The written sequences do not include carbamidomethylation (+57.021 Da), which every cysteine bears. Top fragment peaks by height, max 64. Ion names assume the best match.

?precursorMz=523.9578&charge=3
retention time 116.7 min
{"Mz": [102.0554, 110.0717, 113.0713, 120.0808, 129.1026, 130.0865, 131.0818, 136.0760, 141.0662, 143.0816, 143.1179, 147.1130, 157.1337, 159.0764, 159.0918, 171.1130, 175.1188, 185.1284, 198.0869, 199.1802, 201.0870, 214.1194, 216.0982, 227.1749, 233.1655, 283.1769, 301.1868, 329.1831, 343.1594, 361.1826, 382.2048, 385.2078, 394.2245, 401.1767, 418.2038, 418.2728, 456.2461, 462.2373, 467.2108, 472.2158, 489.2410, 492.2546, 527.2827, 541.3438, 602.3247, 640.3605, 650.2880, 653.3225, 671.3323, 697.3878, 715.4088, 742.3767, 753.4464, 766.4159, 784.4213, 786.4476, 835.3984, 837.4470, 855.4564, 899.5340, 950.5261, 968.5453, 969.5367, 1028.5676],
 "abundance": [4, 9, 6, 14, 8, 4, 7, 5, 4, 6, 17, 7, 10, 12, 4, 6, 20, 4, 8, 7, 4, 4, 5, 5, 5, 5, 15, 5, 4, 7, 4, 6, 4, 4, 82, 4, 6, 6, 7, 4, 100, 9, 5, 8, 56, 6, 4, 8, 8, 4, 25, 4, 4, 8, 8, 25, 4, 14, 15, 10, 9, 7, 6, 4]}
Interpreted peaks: 175.1188 y1, 361.1826 y3, 418.2038 y4, 489.2410 y5, 602.3247 y6, 715.4088 y7, 786.4476 y8, 899.5340 y9, 1028.5676 y10, 159.0764 b2, 216.0982 b3, 329.1831 b4, 671.3323 b8, 784.4213 b9, 855.4564 b10, 968.5453 b11, 401.1767 y4-NH3, 472.2158 y5-NH3, 141.0662 b2-H2O, 198.0869 b3-H2O, 382.2048 b5-H2O, 653.3225 b8-H2O, 766.4159 b9-H2O, 837.4470 b10-H2O, 950.5261 b11-H2O, 131.0818 a2, 301.1868 a4, 143.0816 int(AA), 143.1179 int(GI-CO), 157.1337 int(IA-CO), 171.1130 int(GI), 185.1284 int(IA), 199.1802 int(LL-CO), 201.0870 int(AE), 214.1194 int(AAA), 227.1749 int(LL), 343.1594 int(AAAE), 385.2078 int(AAEL), 102.0554 immonium E
Putative peptide: GTGIAAAELALLAGADR [99%]
Modified residues: none | Monoisotopic mass: 1568.8522 Da | Precursor mass error: -0.4 ppm | Intensity explained: 79% | Cleavages seen: 12 of 16 | Precursor neutral mass: 1568.852 Da | Residues whose order the peaks leave open: G1-T2, A15-D16

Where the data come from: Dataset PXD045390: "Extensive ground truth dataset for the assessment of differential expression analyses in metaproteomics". Protease for the digest: trypsin. Note that the data were acquired on Orbitrap Exploris 480 with HCD fragmentation.